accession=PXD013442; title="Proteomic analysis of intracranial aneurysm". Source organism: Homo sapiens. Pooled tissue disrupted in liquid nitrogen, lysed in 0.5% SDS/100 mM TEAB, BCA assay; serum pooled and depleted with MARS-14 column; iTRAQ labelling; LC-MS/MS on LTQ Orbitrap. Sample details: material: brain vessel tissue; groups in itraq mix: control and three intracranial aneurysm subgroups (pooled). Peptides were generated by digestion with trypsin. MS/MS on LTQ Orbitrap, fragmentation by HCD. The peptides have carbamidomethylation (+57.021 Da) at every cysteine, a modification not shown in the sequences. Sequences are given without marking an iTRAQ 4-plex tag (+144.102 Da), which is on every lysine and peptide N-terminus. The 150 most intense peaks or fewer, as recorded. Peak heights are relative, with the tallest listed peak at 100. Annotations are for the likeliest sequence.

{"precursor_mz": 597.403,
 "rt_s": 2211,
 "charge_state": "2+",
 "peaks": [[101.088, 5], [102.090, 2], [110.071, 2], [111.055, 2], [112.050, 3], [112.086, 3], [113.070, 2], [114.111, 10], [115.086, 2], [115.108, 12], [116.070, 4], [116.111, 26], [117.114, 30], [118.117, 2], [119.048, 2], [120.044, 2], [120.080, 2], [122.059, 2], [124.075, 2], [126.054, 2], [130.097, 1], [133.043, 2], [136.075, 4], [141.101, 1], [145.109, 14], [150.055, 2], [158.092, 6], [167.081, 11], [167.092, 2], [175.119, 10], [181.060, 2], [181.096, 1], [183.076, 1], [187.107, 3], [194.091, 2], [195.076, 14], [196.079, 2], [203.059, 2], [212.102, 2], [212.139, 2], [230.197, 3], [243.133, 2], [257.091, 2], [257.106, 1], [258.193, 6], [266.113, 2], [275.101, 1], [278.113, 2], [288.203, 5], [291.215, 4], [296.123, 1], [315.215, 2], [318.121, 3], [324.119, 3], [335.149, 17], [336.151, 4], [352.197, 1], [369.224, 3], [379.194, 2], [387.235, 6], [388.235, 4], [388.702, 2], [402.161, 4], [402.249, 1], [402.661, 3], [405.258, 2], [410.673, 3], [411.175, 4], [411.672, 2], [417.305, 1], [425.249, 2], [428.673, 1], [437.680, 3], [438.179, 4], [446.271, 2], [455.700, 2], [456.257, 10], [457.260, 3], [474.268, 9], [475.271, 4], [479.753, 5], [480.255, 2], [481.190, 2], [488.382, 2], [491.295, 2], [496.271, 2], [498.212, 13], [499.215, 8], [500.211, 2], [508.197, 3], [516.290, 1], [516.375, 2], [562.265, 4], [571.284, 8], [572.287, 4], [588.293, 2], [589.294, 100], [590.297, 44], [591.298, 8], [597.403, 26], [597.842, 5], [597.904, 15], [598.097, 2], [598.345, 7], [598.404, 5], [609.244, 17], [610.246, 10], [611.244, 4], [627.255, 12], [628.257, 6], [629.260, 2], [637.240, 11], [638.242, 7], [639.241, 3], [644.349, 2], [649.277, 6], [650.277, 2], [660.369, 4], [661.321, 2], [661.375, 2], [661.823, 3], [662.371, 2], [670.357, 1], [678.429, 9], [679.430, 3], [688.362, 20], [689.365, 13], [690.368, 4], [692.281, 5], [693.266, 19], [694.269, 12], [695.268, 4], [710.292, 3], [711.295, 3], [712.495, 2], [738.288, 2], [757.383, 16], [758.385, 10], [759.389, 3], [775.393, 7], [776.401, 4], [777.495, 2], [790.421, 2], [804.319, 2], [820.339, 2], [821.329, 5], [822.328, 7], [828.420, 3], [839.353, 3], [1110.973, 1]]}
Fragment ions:
m/z 175.119: y1
m/z 369.224: y3
m/z 678.429: y6
m/z 777.495: y7
m/z 417.305: b1
m/z 516.375: b2
m/z 712.495: b4
m/z 158.092: y1-NH3
m/z 352.197: y3-NH3
m/z 488.382: a2
m/z 597.403: prec^2
m/z 112.086: imm. R-NH3
m/z 145.109: tag ion
m/z 114.111: tag reporter
m/z 115.108: tag reporter
m/z 116.111: tag reporter
m/z 117.114: tag reporter
m/z 118.117: tag reporter+i
m/z 597.904: prec^2+i
m/z 598.404: prec^2+2i
m/z 679.430: y6+i
Top candidate: KVPVIPPR
ID confidence: 0.90
Not ruled out: none close
PTMs: only the fixed ones | Chemical formula: C51[13C]6H100N14[15N]2O11 | Monoisotopic mass: 1192.7899 Da | Matched intensity: 21% | Bond coverage: 5 of 7 | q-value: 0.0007 | Protein match: Prolargin (PRELP, P51888) | Residues: 96-103 | Protein's organism: Homo sapiens | Neutral mass: 1192.791 Da | Order taken from the database: P3-V4